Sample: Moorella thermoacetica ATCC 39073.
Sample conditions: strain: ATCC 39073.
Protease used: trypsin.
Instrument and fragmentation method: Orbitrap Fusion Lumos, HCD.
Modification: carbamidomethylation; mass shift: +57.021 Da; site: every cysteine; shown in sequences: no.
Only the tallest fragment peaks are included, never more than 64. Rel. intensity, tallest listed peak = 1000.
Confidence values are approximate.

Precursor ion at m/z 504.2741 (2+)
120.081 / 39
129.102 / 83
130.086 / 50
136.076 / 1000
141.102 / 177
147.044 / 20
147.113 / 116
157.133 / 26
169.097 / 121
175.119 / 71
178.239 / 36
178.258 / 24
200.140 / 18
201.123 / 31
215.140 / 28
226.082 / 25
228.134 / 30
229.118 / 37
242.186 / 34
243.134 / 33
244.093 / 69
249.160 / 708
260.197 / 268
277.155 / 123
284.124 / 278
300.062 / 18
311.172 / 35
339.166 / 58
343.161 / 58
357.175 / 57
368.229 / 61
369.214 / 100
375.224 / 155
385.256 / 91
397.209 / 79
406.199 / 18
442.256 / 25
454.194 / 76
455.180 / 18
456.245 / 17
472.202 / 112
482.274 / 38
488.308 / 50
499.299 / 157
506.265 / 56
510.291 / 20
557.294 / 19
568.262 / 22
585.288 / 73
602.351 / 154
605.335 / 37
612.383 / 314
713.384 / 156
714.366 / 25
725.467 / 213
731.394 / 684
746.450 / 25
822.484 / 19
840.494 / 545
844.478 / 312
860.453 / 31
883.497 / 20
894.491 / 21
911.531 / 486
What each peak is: 147.113: y_1 +K, 260.197: y_2 +L, 375.224: y_3 +D, 488.308: y_4 +I, 602.351: y_5 +N, 731.394: y_6 +E, 844.478: y_7 +L, 277.155: b_2 +YL, 406.199: b_3 +E, 129.102: y_1-H2O, 130.086: y_1-NH3, 242.186: y_2-H2O, 713.384: y_6-H2O, 714.366: y_6-NH3, 249.160: a_2, 200.140: int. NI-CO, 201.123: int. ID-CO, 215.140: int. LE-CO, 226.082: int. EN-H2O, 228.134: int. NI, 229.118: int. ID, 243.134: int. LE, 244.093: int. EN, 339.166: int. LEN-H2O, 343.161: int. NID, 357.175: int. LEN, 456.245: int. NIDL, 472.202: int. ENID, 136.076: immonium Y
Proposed sequence: YLENIDLK [99%]
Molecular formula: C46H74N10O15
Calculated monoisotopic mass: 1006.5335 Da
Precursor error: +0.1 ppm
Backbone bonds with an ion: 7 of 7
Precursor neutral mass: 1006.534 Da